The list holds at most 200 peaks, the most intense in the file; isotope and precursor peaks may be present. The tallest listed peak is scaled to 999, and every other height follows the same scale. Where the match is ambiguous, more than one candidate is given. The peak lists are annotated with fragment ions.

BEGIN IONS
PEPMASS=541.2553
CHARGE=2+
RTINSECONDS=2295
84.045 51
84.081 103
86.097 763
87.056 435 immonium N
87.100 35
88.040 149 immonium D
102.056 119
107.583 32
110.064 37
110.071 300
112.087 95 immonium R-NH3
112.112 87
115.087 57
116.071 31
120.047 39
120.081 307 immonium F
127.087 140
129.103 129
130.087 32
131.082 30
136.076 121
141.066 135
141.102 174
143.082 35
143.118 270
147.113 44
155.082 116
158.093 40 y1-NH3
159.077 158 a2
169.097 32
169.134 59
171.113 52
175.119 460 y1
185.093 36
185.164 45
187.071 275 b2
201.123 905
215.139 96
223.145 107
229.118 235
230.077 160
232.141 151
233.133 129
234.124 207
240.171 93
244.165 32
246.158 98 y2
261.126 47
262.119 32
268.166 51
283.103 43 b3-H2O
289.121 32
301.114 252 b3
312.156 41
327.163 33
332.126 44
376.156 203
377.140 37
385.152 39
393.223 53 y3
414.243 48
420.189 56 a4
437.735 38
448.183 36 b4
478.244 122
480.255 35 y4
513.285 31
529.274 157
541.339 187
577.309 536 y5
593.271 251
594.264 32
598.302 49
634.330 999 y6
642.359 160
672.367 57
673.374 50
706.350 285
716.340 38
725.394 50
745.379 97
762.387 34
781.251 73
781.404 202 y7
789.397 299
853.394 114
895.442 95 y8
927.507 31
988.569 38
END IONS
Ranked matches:
#1 ADNFGPSFAR: 99%
Modified residues: none
Chemical formula: C48H68N14O15
Error: -2.6 ppm
Matched intensity: 35%
Bond coverage: 8 of 9
Observed mass: 1080.496 Da
Order not fixed by the main ion series: A1-D2

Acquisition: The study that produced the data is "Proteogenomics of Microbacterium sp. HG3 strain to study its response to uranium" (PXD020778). The sample derives from Microbacterium sp. Recorded for this sample: strain: HG3. For digestion, trypsin was used. Spectra were acquired on Q Exactive HF.